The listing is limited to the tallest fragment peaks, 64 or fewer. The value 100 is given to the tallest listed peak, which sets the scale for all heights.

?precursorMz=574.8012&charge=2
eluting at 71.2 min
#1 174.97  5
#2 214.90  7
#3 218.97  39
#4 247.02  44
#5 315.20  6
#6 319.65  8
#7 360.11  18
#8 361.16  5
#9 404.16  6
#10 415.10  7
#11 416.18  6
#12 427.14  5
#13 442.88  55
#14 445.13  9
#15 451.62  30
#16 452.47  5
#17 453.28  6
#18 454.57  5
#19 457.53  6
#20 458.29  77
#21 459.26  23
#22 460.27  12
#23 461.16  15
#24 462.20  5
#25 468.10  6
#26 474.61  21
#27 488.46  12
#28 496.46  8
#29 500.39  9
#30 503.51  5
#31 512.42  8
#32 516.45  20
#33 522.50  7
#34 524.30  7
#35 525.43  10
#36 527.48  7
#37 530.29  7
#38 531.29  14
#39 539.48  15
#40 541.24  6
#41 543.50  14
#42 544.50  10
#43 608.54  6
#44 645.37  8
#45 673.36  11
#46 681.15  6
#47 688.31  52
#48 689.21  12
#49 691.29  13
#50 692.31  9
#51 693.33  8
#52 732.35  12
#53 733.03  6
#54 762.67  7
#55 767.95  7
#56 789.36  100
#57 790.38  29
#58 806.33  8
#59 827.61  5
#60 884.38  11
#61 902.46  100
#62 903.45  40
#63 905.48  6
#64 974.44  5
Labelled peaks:
174.97 y(1)
247.02 b(2)
360.11 b(3)
361.16 y(3)
442.88 y(8)-H2O++
451.62 y(8)++
458.29 y(4)
459.26 y(4) 13C
461.16 b(4)
462.20 b(4) 13C
525.43 y(9)++
673.36 b(6)-H2O
688.31 y(6)
689.21 y(6) 13C
691.29 b(6)
789.36 y(7)
790.38 y(7) 13C
884.38 y(8)-H2O
902.46 y(8)
903.45 y(8) 13C
974.44 b(9)
Suggested sequence: VFLTDDPSVR
Confidence: 0.99
PTMs: none; Chemical formula: C51H81N13O17; Calculated mass: 1147.5873 Da; Backbone bonds with an ion: 7 of 9; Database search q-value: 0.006; Order not shown by the fragments: S8-V9

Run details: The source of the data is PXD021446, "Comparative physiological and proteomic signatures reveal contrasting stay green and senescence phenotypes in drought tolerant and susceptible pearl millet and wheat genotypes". Species listed for the study: Triticum aestivum and [Pennisetum] glaucum subsp. monodii. Comparative physiological and proteomic study of drought stress responses in drought-tolerant and susceptible genotypes of pearl millet (843-22B, ICTP8203) and wheat (White Fife, TRI 5630). Roots, leaves and seeds were collected from well-watered control and drought-stressed plants with four biological replicates per condition to define stay-green and senescence proteome signatures. Sample details: extract: total protein, SDS-PAGE pre-fractionated, in-gel tryptic digest. Enzyme: trypsin. Run on LTQ Orbitrap Elite, fragmented with CID. Fragment m/z values are accurate only to about 0.5.